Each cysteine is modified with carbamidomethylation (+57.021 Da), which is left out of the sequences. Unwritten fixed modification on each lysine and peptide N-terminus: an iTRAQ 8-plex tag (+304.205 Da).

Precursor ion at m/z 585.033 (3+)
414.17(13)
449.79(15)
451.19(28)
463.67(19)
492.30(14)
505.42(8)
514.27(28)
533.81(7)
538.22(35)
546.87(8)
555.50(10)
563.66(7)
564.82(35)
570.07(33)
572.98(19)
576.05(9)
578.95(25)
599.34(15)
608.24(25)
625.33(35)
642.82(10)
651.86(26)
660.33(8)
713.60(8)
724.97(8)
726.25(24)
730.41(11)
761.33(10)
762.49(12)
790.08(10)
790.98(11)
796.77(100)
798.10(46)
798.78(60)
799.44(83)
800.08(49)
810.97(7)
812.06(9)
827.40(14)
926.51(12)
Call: RGVLPVTTSSK - 0.99
Chemical formula: C63[13C]14H137N21[15N]2O22
Intensity explained: 40%
Bond coverage: 5 of 10
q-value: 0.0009
Taxon: Saccharomyces cerevisiae
Stretches of unproven order: R1-L4, P5-T7
Annotation: y2 538.22, b8++ 564.82, y3 625.33, y1 451.19, b7++ 514.27, b10++ 651.86, b9++ or y3-NH3 608.24, precursor-H2O+++ 578.95, y4 726.25, y6++ or b6++ 463.67, b3-H2O or b9-H2O++ 599.34, y5 or b5 827.40, y5++ or b5++ 414.17, b6 or y6 926.51, b4 730.41, b10-H2O++ 642.82, b7-H2O++ 505.42

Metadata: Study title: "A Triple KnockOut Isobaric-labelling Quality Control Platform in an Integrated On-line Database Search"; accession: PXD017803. The material is from Saccharomyces cerevisiae. The digesting enzyme was trypsin. Fragmented using CID. MS2 resolution: low (0.5 m/z tolerance).